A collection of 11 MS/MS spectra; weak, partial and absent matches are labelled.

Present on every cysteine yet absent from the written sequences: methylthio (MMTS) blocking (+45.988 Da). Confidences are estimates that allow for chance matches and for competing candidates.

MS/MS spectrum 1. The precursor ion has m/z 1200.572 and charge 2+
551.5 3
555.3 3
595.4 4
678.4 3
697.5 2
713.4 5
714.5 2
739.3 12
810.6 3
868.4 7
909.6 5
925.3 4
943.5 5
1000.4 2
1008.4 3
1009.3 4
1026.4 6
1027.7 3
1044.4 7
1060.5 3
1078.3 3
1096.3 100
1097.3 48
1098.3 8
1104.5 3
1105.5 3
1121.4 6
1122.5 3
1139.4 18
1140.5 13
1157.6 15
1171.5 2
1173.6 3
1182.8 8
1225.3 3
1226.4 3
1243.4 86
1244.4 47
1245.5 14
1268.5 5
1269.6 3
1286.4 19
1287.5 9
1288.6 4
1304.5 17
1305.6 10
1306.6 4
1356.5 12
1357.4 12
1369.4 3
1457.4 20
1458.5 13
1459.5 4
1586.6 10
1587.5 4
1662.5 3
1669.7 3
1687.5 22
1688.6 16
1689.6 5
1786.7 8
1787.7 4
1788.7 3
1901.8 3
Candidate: LGSENLVTETIFPMEGSGTDFR 0.90
Mods: none; Calculated mass: 2399.1315 Da; Bonds covered: 9 of 21; Source protein: NADH-ubiquinone oxidoreductase 75 kDa subunit, mitochondrial (BEMITA_LOCUS10417, A0A9P0AHB5); Position in protein: 366-387; Species: Bemisia tabaci
Assigned peaks:
739.3 y7
868.4 y8
1096.3 y10
1243.4 y11
1356.5 y12
1457.4 y13
1586.6 y14
1687.5 y15
1786.7 y16
1044.4 b10
1157.6 b11
1304.5 b12
1078.3 y10-H2O
1225.3 y11-H2O
1669.7 y15-H2O
925.3 b9-H2O
1026.4 b10-H2O
1139.4 b11-H2O
1286.4 b12-H2O
1097.3 y10 isotope
1244.4 y11 isotope
1305.6 b12 isotope
1357.4 y12 isotope
1458.5 y13 isotope
1587.5 y14 isotope
1688.6 y15 isotope

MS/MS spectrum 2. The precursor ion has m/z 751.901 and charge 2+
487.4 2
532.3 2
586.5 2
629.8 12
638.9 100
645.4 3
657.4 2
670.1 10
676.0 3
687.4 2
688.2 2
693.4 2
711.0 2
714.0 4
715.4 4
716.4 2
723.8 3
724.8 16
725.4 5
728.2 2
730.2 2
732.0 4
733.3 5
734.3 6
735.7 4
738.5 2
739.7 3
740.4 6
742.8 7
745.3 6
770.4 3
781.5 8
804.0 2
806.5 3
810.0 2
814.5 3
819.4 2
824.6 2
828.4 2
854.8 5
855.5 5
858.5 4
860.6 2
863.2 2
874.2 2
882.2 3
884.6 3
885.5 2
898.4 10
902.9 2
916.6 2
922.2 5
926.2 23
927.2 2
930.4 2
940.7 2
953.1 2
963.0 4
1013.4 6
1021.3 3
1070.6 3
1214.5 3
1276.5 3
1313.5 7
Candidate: ILPGTYLPFGDGPR 0.75 or IIPGTYLPFGDGPR 0.05
Assigned peaks, assuming the first:
745.3 y7
858.5 y8
1276.5 y12
638.9 y12++
645.4 b6
855.5 b8
728.2 y7-NH3
629.8 y12-H2O++
740.4 b7-H2O

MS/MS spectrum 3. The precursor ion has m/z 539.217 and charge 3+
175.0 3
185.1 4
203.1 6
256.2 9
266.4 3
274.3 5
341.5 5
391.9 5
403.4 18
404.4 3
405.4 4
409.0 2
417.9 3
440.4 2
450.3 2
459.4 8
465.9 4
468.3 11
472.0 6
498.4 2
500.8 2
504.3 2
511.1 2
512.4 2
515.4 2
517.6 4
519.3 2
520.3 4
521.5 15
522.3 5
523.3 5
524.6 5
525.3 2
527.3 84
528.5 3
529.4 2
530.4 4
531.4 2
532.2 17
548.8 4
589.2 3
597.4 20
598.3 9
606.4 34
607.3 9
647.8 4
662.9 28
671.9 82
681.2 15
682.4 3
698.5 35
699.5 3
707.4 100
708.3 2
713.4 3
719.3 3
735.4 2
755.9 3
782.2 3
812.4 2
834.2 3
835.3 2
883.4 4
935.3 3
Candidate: DSAMDKADTCEGQAK 0.99
Mods: only the fixed ones; Calculated mass: 1614.6324 Da; Bonds covered: 9 of 14
Assigned peaks:
403.4 y4
532.2 y5
681.2 y6
782.2 y7
391.9 y7++
548.8 y10++
606.4 y11++
671.9 y12++
707.4 y13++
203.1 b2
274.3 b3
520.3 b5
719.3 b7
834.2 b8
417.9 b8++
935.3 b9
468.3 b9++
597.4 y11-H2O++
662.9 y12-H2O++
698.5 y13-H2O++
185.1 b2-H2O
256.2 b3-H2O
459.4 b9-H2O++
404.4 y4 isotope
682.4 y6 isotope

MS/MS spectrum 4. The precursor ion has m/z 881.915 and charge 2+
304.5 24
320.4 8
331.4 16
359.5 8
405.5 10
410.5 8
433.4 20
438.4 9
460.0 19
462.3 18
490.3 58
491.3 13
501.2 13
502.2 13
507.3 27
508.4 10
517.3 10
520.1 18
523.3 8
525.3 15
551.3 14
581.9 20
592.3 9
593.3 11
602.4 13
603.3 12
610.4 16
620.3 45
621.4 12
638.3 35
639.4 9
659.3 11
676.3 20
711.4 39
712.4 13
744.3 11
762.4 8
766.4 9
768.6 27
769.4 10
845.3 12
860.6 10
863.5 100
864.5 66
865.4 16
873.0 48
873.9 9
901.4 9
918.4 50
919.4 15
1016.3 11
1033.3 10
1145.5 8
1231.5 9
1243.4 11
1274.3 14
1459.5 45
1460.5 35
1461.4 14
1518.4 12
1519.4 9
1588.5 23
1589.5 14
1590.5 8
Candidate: VQMIEEDLERSEER 0.99
Mods: none; Calculated mass: 1761.8203 Da; Bonds covered: 9 of 13
Assigned peaks:
433.4 y3
520.1 y4
676.3 y5
918.4 y7
460.0 y7++
1033.3 y8
517.3 y8++
581.9 y9++
768.6 y12++
845.3 b7
1243.4 b10
1459.5 b12
1588.5 b13
502.2 y4-H2O
659.3 y5-NH3
901.4 y7-NH3
1145.5 y9-NH3
873.0 prec-H2O++
919.4 y7 isotope
1460.5 b12 isotope
1589.5 b13 isotope

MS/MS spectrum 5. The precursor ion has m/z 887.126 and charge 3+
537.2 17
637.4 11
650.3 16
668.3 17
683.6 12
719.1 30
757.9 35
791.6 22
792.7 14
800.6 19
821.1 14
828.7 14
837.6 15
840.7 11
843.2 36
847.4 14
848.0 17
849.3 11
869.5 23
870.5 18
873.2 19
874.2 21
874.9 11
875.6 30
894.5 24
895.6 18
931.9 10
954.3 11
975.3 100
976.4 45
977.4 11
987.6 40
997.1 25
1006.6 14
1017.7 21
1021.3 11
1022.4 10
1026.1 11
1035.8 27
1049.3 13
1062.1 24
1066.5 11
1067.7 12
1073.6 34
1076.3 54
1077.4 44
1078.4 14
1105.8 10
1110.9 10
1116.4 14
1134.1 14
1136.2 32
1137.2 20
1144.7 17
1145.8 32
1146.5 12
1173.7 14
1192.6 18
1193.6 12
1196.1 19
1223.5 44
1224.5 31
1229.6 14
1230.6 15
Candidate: EIQPSILIGASAAGGAFTPEVLSDMGK 0.90
Mods: none; Calculated mass: 2658.3575 Da; Bonds covered: 8 of 26; Source protein: Malic enzyme (BEMITA_LOCUS8305, A0A9P0C904); Position in protein: 418-444; Species: Bemisia tabaci
Assigned peaks:
975.3 y9
1076.3 y10
1223.5 y11
668.3 b6
894.5 b8
683.6 b15++
843.2 b18++
1062.1 b22++
1105.8 b23++
537.2 y5 or b5-H2O
650.3 y6 or b6-H2O
976.4 y9 isotope
1077.4 y10 isotope
1224.5 y11 isotope

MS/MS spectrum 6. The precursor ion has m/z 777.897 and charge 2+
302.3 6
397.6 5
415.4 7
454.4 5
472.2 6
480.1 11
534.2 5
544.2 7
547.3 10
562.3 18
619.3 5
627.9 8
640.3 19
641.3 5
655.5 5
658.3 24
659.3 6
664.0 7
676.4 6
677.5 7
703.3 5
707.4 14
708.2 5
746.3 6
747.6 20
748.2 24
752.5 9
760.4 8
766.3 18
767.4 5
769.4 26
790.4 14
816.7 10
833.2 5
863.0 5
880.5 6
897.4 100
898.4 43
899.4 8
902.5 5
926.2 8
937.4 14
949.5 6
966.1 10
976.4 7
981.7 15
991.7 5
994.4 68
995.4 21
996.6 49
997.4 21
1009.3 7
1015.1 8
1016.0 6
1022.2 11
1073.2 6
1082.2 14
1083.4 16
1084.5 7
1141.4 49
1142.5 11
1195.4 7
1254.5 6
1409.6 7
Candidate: DIGGESVPVLM[Oxidation]FFK 0.90
Mods: oxidation on M11; Calculated mass: 1553.7800 Da; Bonds covered: 4 of 13; Source protein: Translationally-controlled tumor protein homolog (BEMITA_LOCUS11812, A0A9P0F8A6); Position in protein: 151-164; Species: Bemisia tabaci
Assigned peaks:
897.4 y7
996.6 y8
1083.4 y9
664.0 y12++
472.2 b5
658.3 b7
880.5 y7-NH3
640.3 b7-H2O
949.5 b10-H2O
641.3 b7-H2O isotope
659.3 b7 isotope
898.4 y7 isotope
1084.5 y9 isotope

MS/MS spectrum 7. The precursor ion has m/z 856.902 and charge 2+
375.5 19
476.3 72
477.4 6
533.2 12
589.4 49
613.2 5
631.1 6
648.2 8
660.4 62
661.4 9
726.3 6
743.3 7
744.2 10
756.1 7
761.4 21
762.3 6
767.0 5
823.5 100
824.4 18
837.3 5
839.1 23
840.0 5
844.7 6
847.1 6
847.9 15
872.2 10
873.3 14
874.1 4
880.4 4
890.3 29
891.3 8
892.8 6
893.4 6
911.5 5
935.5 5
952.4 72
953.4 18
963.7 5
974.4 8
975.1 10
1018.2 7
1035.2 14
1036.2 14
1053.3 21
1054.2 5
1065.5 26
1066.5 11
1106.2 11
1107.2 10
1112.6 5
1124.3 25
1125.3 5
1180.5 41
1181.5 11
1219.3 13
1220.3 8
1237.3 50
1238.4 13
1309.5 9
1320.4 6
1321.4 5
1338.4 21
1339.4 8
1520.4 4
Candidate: SDSNEDLEYAITSIR 0.99
Mods: none; Calculated mass: 1711.7901 Da; Bonds covered: 10 of 14; Source protein: Isopropylmalate dehydrogenase-like domain-containing protein (BEMITA_LOCUS13554, A0A9P0F7K2); Position in protein: 95-109; Species: Bemisia tabaci
Assigned peaks:
476.3 y4
589.4 y5
660.4 y6
823.5 y7
952.4 y8
1065.5 y9
1180.5 y10
1309.5 y11
756.1 y13++
533.2 b5
648.2 b6
761.4 b7
890.3 b8
1053.3 b9
1124.3 b10
1237.3 b11
1338.4 b12
935.5 y8-NH3
631.1 b6-NH3
743.3 b7-H2O
744.2 b7-NH3
872.2 b8-H2O
873.3 b8-NH3
1035.2 b9-H2O
1106.2 b10-H2O
847.9 prec-H2O++
477.4 y4 isotope
661.4 y6 isotope
762.3 b7 isotope
824.4 y7 isotope
874.1 b8-NH3 isotope
891.3 b8 isotope
953.4 y8 isotope
1054.2 b9 isotope
1066.5 y9 isotope
1125.3 b10 isotope
1181.5 y10 isotope
1238.4 b11 isotope
1339.4 b12 isotope

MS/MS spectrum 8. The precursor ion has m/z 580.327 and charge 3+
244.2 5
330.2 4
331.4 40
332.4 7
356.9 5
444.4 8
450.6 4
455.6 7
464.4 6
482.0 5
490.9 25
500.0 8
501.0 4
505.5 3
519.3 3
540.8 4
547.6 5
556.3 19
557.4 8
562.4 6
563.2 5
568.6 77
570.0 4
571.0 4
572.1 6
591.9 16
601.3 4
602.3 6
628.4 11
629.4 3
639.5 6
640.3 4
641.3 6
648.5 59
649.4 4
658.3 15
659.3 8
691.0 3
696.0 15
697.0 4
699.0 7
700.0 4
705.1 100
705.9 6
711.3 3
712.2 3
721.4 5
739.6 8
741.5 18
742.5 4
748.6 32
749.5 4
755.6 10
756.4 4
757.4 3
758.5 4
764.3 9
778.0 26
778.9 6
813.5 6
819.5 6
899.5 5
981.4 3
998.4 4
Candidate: QELAQAAQSAIALLSPK 0.90
Mods: none; Calculated mass: 1737.9625 Da; Bonds covered: 8 of 16
Assigned peaks:
244.2 y2
331.4 y3
628.4 y6
741.5 y7
899.5 y9
641.3 b6
556.3 b11++
591.9 b12++
648.5 b13++
705.1 b14++
748.6 b15++
490.9 b10-H2O++
696.0 b14-H2O++
629.4 y6 isotope
742.5 y7 isotope

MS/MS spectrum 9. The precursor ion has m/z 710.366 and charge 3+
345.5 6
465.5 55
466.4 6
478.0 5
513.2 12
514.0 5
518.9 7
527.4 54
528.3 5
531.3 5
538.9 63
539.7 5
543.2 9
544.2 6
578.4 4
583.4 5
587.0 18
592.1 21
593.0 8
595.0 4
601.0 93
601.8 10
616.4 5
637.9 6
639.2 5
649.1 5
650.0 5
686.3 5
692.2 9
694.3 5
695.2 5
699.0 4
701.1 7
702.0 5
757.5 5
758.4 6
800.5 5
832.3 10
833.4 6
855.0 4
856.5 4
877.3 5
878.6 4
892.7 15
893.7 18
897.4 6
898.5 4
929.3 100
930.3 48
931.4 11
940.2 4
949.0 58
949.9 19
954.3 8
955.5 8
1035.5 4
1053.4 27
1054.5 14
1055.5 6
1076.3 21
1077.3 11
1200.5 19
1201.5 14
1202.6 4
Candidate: TMLNRPALGVFPDGEWPTK 0.99
Mods: none; Calculated mass: 2128.0775 Da; Bonds covered: 8 of 18; Source protein: 4-aminobutyrate aminotransferase (BEMITA_LOCUS2165, A0A9P0A3I9); Position in protein: 131-149; Species: Bemisia tabaci
Assigned peaks:
531.3 y4
832.3 y7
929.3 y8
465.5 y8++
1076.3 y9
538.9 y9++
757.5 y14++
949.0 y17++
897.4 b8
954.3 b9
1053.4 b10
527.4 b10++
1200.5 b11
601.0 b11++
513.2 y4-H2O
695.2 b6-H2O
592.1 b11-H2O++ or b11-NH3++
892.7 y16++ or b16++
833.4 y7 isotope
898.5 b8 isotope
930.3 y8 isotope
1054.5 b10 isotope
1077.3 y9 isotope
1201.5 b11 isotope

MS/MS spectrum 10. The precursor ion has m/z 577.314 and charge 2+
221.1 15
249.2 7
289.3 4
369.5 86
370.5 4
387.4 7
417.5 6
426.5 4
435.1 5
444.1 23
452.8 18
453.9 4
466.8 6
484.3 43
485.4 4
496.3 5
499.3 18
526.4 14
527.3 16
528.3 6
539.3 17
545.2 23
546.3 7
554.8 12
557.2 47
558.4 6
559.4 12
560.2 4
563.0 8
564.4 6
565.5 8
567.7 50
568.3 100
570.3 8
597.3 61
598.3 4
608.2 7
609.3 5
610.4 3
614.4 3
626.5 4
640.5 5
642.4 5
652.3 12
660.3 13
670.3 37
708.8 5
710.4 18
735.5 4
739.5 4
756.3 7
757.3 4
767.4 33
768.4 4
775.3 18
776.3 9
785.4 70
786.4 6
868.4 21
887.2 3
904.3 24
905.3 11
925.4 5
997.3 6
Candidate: GVETGIIDPPR 0.99
Mods: none; Calculated mass: 1152.6139 Da; Bonds covered: 7 of 10; Source protein: dihydropyrimidinase (BEMITA_LOCUS10538, A0A9P0AHJ5); Position in protein: 379-389; Species: Bemisia tabaci
Assigned peaks:
484.3 y4
597.3 y5
710.4 y6
767.4 y7
868.4 y8
499.3 y9++
444.1 b5
557.2 b6
670.3 b7
785.4 b8
539.3 b6-H2O
652.3 b7-H2O
568.3 prec-H2O++
485.4 y4 isotope
598.3 y5 isotope
768.4 y7 isotope
786.4 b8 isotope

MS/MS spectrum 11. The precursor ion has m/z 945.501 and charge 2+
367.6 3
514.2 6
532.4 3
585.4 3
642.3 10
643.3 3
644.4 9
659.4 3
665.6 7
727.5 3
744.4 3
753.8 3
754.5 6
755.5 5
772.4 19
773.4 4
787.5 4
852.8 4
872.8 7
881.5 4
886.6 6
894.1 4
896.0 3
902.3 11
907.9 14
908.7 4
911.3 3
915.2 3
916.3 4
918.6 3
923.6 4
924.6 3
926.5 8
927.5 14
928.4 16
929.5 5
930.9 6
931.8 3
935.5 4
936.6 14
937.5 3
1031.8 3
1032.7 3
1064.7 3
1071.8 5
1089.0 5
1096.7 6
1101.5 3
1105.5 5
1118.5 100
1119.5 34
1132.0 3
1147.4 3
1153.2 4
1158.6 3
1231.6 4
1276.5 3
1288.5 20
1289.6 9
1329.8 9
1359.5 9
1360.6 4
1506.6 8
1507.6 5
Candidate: QAAIFAGIPTSAEATTVNK 0.90
Mods: none; Calculated mass: 1888.9894 Da; Bonds covered: 6 of 18; Source protein: Acetyl-CoA acetyltransferase, mitochondrial (BEMITA_LOCUS9651, A0A9P0G5I0); Position in protein: 84-102; Species: Bemisia tabaci
Assigned peaks:
1118.5 y11
1231.6 y12
1288.5 y13
1359.5 y14
1506.6 y15
753.8 y15++
881.5 y18++
659.4 b7
772.4 b8
902.3 y9-H2O
1101.5 y11-NH3
514.2 b5-NH3
642.3 b7-NH3
936.6 prec-H2O++
643.3 b7-NH3 isotope
773.4 b8 isotope
1119.5 y11 isotope
1289.6 y13 isotope
1360.6 y14 isotope
1507.6 y15 isotope

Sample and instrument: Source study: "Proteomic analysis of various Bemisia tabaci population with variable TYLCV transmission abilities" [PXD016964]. The biological source of the sample is Bemisia tabaci. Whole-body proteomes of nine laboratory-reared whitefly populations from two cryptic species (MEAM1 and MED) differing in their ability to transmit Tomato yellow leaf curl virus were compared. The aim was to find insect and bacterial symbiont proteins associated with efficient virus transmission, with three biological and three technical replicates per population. Experimental condition: material: whole adult insects; medium: cotton seedlings. Proteins were proteolysed with trypsin. The experiment used LTQ Orbitrap Velos as its mass spectrometer. Fragment tolerance: 0.5 m/z.